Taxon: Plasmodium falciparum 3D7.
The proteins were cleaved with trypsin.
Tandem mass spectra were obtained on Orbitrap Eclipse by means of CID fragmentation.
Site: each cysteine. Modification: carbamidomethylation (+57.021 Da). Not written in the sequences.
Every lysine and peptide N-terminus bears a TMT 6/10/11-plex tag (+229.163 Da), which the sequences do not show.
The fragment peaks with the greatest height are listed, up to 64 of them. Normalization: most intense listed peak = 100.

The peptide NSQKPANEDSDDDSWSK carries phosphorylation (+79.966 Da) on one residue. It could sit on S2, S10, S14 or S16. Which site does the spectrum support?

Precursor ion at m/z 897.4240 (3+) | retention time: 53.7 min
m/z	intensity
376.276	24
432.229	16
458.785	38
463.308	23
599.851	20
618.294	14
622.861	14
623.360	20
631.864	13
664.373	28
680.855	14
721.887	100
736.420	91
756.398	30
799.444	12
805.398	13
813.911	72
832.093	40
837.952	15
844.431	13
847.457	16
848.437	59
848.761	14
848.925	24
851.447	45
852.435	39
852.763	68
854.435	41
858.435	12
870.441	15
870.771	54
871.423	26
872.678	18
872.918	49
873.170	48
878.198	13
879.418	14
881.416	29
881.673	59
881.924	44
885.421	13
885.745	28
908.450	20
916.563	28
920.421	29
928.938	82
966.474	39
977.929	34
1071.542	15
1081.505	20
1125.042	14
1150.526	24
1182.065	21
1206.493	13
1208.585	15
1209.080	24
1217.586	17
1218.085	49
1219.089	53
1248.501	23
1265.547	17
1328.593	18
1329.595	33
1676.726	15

It is on S10, making the peptide NSQKPANEDS[+79.9663]DDDSWSK. It is S10, and not S14, that fits y4 at 736.420, y5 at 851.447 and y6 at 966.474. It is S10, and not S16, that fits y4 at 736.420, y5 at 851.447 and y6 at 966.474. The assignment to S10 agrees with b4²⁺ at 458.785, b9²⁺ at 721.887 and b4 at 916.563, while the assignment to S2 does not.

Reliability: 99%
Labelled peaks:
  376.276 y1
  458.785 b4²⁺
  463.308 y2
  599.851 b7²⁺
  664.373 b8²⁺
  721.887 b9²⁺
  736.420 y4
  756.398 b10-H3PO4²⁺
  813.911 b11-H3PO4²⁺
  851.447 y5
  871.423 b12-H3PO4²⁺
  916.563 b4
  920.421 b12²⁺
  928.938 b13-H3PO4²⁺
  966.474 y6
  977.929 b13²⁺
  1081.505 y7
  1125.042 y16-H3PO4²⁺
  1150.526 y8-H3PO4
  1248.501 y8
  1265.547 y9-H3PO4
  1676.726 y13-H3PO4